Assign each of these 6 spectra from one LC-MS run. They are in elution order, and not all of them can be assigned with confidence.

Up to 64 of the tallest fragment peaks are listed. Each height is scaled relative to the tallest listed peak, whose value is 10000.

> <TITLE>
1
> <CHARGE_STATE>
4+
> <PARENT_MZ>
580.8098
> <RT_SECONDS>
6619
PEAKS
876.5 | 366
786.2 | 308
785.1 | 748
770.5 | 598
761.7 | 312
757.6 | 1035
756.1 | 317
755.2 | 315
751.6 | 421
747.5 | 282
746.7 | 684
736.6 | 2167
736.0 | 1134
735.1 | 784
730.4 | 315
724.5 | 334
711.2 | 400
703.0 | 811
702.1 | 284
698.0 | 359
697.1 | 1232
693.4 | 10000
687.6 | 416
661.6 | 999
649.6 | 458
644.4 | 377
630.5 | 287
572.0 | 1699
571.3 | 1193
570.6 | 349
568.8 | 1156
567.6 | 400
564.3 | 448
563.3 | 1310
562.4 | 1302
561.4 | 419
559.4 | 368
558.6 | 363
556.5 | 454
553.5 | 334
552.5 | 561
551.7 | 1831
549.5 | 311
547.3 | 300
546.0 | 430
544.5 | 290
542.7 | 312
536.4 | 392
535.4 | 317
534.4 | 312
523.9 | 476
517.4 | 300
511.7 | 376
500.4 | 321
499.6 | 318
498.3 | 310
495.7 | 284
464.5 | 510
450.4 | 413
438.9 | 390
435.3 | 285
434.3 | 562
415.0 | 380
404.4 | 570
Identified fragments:
661.6: y12++
697.1: y13++ +A
693.4: y19+++
Call: LEGRFPQVAGIEFGFDPSKPK selected as M+1 - very weak, 25%

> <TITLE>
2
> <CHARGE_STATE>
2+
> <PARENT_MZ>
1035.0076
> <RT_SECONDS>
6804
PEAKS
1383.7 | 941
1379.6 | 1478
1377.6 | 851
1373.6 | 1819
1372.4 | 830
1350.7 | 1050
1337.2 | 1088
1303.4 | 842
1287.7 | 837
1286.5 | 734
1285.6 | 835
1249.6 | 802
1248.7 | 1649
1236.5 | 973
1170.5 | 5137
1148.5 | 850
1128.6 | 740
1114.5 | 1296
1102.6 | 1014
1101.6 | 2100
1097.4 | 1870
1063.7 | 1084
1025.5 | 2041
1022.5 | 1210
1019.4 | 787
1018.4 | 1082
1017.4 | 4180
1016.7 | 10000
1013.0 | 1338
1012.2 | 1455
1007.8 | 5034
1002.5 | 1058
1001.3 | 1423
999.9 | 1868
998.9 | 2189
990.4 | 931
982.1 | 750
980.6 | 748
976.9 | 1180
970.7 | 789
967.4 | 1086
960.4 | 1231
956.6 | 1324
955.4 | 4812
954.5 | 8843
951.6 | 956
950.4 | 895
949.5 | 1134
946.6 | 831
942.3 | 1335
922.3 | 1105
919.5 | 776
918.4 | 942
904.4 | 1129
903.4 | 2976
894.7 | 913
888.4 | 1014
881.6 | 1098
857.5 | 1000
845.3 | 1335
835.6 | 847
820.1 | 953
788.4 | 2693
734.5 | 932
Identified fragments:
857.5: y7
954.5: y8 +P
1101.6: y9 +F
1248.7: y10 +F
1377.6: y11 +E
820.1: b6
967.4: b7 +F
1114.5: b8 +F
1097.4: b8-NH3
1025.5: prec-H2O++
955.4: y8 M+1
1102.6: y9 M+1
1249.6: y10 M+1
Call: FNNEWEFFPPKEISQR selected as M+1 - moderate, 70%

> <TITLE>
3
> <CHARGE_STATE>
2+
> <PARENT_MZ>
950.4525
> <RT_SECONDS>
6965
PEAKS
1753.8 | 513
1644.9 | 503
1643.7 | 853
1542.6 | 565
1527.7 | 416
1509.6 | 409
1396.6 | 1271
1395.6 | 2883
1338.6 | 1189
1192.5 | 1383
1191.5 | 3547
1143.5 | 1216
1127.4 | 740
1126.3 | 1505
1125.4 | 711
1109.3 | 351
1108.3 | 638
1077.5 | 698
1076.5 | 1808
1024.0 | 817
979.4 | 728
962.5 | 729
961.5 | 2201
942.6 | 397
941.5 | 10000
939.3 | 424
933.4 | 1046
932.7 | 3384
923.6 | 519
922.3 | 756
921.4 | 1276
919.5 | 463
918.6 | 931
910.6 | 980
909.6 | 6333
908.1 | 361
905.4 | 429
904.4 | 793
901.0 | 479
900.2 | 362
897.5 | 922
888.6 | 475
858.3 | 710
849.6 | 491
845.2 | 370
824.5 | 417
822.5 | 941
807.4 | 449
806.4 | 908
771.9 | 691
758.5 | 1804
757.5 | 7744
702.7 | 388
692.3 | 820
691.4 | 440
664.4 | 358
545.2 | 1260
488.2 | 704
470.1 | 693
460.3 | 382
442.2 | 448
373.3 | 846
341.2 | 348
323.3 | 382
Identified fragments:
373.3: y3 +LLK
757.5: y6 +PC(pam)I
904.4: y7 +M(ox)
961.5: y8 +G
1076.5: y9 +D
1191.5: y10 +D
1338.6: y11 +F
1395.6: y12 +G
1542.6: y13 +F
771.9: y13++
1643.7: y14 +T
822.5: y14++
939.3: b8
1143.5: b10 +GM(ox)
1527.7: b13 +PC(pam)I
341.2: b3-NH3
488.2: b4-NH3
545.2: b5-NH3
691.4: b6-H2O
692.3: b6-NH3
806.4: b7-H2O
921.4: b8-H2O
979.4: b9-NH3
1125.4: b10-H2O
1126.3: b10-NH3
1509.6: b13-H2O
941.5: prec-H2O++
758.5: y6 M+1
905.4: y7 M+1
962.5: y8 M+1
1077.5: y9 M+1
1127.4: b10-NH3 M+1
1192.5: y10 M+1
1396.6: y12 M+1
1644.9: y14 M+1
Call: QQTFGFDDGM(ox)PC(pam)ILLK - moderate, 70%

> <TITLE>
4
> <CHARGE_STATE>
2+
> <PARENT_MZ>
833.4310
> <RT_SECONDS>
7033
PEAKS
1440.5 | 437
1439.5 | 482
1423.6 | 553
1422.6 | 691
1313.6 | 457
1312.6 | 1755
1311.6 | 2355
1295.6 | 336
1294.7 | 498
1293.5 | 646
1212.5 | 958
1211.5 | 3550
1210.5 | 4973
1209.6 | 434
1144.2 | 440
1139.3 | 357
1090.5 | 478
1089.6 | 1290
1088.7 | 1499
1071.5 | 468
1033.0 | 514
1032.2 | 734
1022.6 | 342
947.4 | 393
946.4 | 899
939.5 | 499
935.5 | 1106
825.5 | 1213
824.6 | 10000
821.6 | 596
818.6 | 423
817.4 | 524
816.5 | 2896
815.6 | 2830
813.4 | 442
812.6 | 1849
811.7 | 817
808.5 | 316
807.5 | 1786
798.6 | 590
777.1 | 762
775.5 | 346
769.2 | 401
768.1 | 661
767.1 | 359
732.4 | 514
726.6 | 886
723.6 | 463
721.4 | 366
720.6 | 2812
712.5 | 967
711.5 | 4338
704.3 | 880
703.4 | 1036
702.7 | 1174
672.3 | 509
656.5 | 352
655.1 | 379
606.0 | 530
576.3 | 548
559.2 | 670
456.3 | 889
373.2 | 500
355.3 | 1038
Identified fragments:
373.2: y3 +Q(deam)PK
559.2: y4 +W
672.3: y5 +L
1210.5: y9
606.0: y9++
1311.6: y10 +T
656.5: y10++
720.6: y11++ +Q
777.1: y12++ +L
355.3: b3 +ILQ
456.3: b4 +T
711.5: y11-H2O++
824.6: prec-H2O++
1211.5: y9 M+1
1312.6: y10 M+1
Call: ILQTPDYYLWQ(deam)PK - very strong, 98%
Mods: deamidation on Q11
Intensity explained: 48%
Backbone bonds with an ion: 7 of 12
Stretches of unproven order: P5-Y8, Q11-K13

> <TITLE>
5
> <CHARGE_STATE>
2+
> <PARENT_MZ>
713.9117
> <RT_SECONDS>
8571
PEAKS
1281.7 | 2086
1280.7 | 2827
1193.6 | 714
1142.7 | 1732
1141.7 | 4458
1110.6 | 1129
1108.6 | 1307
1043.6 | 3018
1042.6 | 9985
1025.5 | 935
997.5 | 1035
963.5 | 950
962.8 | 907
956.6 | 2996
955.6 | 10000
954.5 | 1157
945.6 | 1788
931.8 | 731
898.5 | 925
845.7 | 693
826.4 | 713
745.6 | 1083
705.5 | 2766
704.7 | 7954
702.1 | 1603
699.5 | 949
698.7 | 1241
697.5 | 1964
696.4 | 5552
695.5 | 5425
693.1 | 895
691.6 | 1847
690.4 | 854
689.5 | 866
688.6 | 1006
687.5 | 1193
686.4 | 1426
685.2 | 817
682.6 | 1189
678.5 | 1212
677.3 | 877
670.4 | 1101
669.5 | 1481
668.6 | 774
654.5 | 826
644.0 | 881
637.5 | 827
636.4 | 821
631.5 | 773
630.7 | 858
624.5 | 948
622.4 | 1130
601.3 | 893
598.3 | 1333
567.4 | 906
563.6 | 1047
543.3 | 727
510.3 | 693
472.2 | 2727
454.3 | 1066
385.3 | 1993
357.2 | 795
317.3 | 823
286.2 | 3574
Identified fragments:
317.3: y3 +GIK
543.3: y5 +II
955.6: y9
1042.6: y10 +S
1141.7: y11 +V
286.2: b2 +(cam)-LD
385.3: b3 +V
472.2: b4 +S
997.5: b9
1110.6: b10 +I
1280.7: b12 +GI
454.3: b4-H2O
357.2: a3
704.7: prec-H2O++
956.6: y9 M+1
1043.6: y10 M+1
1142.7: y11 M+1
1281.7: b12 M+1
Call: (cam)-LDVSPISDIIGIK - moderate, 70%

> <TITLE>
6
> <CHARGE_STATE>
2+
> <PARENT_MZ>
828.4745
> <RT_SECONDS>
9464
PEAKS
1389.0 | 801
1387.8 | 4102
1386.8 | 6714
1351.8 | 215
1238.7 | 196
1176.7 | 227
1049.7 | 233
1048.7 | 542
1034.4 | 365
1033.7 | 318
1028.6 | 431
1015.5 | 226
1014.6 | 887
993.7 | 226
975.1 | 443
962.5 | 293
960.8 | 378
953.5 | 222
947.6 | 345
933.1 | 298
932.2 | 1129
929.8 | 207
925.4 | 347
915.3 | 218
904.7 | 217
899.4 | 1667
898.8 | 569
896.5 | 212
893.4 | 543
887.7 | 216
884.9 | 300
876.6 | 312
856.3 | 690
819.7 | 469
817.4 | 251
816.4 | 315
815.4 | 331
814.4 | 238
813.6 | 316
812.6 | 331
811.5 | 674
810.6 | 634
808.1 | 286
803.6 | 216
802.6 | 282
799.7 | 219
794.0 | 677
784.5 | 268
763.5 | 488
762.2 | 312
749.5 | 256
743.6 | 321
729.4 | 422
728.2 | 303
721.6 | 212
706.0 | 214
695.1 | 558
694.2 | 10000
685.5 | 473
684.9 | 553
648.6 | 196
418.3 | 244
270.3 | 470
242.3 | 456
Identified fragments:
418.3: y4
648.6: y6 +MV
947.6: y9 +ALD
1048.7: y10 +T
1176.7: y11 +Q
1386.8: y13 +PL
694.2: y13++
743.6: y14++ +V
270.3: b2 +(cam)-LV
1238.7: b11
1351.8: b12 +L
242.3: a2
819.7: prec-H2O++
1049.7: y10 M+1
1387.8: y13 M+1
Call: (cam)-LVPLQTALDMVLTGK - strong, 85%
Mods: carbamidomethylation on the N-terminus
Intensity explained: 55%
Backbone bonds with an ion: 8 of 14
Stretches of unproven order: P3-L4, A7-D9, M10-V11, T13-K15

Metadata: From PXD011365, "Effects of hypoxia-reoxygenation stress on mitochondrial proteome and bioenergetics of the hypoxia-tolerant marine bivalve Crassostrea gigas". The sample material stems from Magallana gigas. Experimental condition: material: gill mitochondria; extract: phosphoprotein-enriched mitochondrial proteins. The digesting enzyme was trypsin. Fragment ions were generated by CID. The fragment scans are low resolution (about ±0.5 m/z).